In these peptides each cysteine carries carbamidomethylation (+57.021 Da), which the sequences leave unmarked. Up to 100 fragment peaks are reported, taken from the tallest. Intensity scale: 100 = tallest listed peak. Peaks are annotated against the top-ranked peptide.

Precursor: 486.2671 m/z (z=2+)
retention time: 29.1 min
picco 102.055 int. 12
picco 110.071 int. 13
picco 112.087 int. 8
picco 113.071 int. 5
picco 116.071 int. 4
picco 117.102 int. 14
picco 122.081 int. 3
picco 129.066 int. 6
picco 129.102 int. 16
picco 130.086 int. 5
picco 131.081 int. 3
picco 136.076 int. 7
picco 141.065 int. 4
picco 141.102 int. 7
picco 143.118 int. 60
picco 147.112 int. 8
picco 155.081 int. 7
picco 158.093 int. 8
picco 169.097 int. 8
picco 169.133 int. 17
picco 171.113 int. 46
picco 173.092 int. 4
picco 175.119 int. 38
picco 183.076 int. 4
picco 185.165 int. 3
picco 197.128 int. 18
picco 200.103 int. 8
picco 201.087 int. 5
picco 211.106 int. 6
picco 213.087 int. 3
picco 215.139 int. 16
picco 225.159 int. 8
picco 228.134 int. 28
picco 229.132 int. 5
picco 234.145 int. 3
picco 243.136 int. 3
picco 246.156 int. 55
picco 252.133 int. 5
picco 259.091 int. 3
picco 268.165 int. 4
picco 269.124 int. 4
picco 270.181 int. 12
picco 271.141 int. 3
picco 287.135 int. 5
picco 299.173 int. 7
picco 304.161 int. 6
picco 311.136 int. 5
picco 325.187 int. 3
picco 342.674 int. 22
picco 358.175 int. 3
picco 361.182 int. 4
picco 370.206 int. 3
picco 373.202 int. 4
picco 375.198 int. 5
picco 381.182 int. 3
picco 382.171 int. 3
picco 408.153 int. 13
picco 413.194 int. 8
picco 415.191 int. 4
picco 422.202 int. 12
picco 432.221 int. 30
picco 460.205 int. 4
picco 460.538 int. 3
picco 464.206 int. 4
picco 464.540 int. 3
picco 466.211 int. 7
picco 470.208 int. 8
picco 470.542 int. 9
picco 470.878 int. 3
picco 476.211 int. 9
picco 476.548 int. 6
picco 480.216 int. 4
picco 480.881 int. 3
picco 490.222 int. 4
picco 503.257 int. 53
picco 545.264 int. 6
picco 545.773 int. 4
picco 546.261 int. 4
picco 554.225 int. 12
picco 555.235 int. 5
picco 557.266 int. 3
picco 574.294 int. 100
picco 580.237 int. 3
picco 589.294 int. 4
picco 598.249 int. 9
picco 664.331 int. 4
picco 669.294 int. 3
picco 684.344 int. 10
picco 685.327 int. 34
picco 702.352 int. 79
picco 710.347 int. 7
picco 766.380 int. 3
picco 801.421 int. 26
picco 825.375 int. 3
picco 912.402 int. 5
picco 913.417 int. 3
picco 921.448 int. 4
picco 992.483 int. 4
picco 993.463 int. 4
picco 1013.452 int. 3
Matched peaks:
- y1 +R, 175.119
- y2 +E, 304.161
- y3 +A, 375.198
- y4 +G, 432.221
- y5 +A, 503.257
- y5 2+, 252.133
- y6 +A, 574.294
- y7 +Q, 702.352
- y8 +V, 801.421
- b2 +GL, 171.113
- b3 +V, 270.181
- y1-NH3, 158.093
- y2-NH3, 287.135
- y3-NH3, 358.175
- y4-NH3, 415.191
- y6-NH3, 557.266
- y7-H2O, 684.344
- y7-NH3, 685.327
- y7-H2O 2+, 342.674
- a2, 143.118
- internal AG, 129.066
- internal AE-CO, 173.092
- internal AE-H2O, 183.076
- internal QA, 200.103
- internal AE, 201.087
- internal VQ, 228.134
- internal QAA, 271.141
- internal VQA, 299.173
- internal VQAA, 370.206
- imm E, 102.055
- imm R-NH3, 112.087
Match: GLVQAAGAER (prob. 99%)
Modifications: none; Chemical formula: C40H70N14O14; Monoisotopic mass: 970.5196 Da; Precursor error: +0.1 ppm; Backbone bonds with an ion: 8 of 9; Protein match: Bifunctional protein GlmU (glmU, Q1LS04); Protein positions: 111-120; Taxon: Cupriavidus metallidurans; Observed mass: 970.520 Da

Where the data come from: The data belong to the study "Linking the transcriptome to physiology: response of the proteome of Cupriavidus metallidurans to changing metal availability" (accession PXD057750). Material from Cupriavidus metallidurans CH34 was analysed. Sample details: medium: Tris-buffered mineral salt medium with sodium gluconate. Protease for the digest: trypsin. The instrument was Orbitrap Exploris 480, and the fragmentation method was HCD.